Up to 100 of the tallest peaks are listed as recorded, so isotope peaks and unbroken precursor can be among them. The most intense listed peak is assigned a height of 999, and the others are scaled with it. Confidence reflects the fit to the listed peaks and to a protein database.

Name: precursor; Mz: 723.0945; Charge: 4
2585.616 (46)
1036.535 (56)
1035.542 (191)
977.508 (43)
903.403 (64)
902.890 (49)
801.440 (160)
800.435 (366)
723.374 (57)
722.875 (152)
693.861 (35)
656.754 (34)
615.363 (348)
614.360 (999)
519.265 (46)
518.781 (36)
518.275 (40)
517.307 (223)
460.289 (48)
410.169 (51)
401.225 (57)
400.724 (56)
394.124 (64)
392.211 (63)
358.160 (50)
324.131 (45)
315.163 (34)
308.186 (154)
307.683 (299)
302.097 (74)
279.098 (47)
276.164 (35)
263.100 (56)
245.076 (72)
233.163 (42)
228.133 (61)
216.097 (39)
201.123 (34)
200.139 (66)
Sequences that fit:
1. DKDSSKLEVDYDFFDEGVWPGLATR [high]
Monoisotopic mass: 2888.3505 Da; Bonds covered: 6 of 24; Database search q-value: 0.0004; From protein: FAD-dependent oxidoreductase domain-containing protein 1 (TRIADDRAFT_50587, B3S2T5); Protein positions: 326-350; Neutral mass: 2888.349 Da; Order not fixed by the main ion series: D1-D15, E16-V18, L22-A23, T24-R25
What each peak is: 276.164 (y2) | 460.289 (y4) | 517.307 (y5) | 614.360 (y6) | 307.683 (y6²⁺) | 800.435 (y7) | 400.724 (y7²⁺) | 902.890 (b15²⁺) | 392.211 (y7-NH3²⁺) | 245.076 (DE internal) | 263.100 (DF internal) | 279.098 (DY internal) | 302.097 (DEG internal) | 394.124 (DYD internal) | 410.169 (DFF internal) | 308.186 (y6²⁺ 13C) | 401.225 (y7²⁺ 13C) | 615.363 (y6 13C) | 801.440 (y7 13C)

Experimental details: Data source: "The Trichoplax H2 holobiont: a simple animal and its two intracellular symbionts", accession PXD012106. Source species: Trichoplax sp. H2. Sample details: material: whole animals. Digestion protease: trypsin. Fragmentation: HCD; instrument: Q Exactive.